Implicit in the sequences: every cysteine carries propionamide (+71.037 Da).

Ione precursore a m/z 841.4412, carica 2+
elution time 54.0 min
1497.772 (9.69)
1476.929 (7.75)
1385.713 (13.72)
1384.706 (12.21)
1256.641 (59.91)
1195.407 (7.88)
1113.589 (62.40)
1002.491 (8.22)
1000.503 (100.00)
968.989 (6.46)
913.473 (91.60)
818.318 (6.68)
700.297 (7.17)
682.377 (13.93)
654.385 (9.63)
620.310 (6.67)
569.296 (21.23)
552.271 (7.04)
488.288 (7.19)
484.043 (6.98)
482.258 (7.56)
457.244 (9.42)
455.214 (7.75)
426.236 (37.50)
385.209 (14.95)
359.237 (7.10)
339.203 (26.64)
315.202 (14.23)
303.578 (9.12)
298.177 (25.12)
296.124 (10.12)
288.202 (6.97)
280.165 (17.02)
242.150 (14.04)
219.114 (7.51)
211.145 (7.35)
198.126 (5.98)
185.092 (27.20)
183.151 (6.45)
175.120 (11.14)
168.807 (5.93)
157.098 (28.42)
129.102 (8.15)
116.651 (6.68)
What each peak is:
* 175.120 = y_1
* 288.202 = y_2
* 359.237 = y_3
* 488.288 = y_4
* 913.473 = y_8
* 457.244 = y_8²⁺
* 1000.503 = y_9
* 1113.589 = y_10
* 1256.641 = y_11
* 1384.706 = y_12
* 1497.772 = y_13
* 185.092 = b_2
* 298.177 = b_3
* 426.236 = b_4
* 569.296 = b_5
* 682.377 = b_6
* 620.310 = y_11-NH3²⁺
* 280.165 = b_3-H2O
* 552.271 = b_5-NH3
* 157.098 = a_2
* 654.385 = a_6
* 183.151 = int PL-CO
* 211.145 = int PL
* 242.150 = int LQ
* 339.203 = int PLQ
* 385.209 = int LQE[+14.0157]
* 482.258 = int PLQE[+14.0157]
* 1385.713 = y_12 13C
Proposed peptide: SPLQE[+14.0157]LSPAQEEALR (90%)
Molecular formula: C72H120N20O26 | Calculated mass: 1680.8683 Da | Bonds covered: 10 of 14 | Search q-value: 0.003 | Protein's organism: Bos taurus | Neutral mass: 1680.868 Da

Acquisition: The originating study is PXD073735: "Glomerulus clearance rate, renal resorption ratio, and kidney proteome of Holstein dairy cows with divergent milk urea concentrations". Taxon: Bos taurus. Digested with trypsin. MS/MS acquired on Q Exactive HF.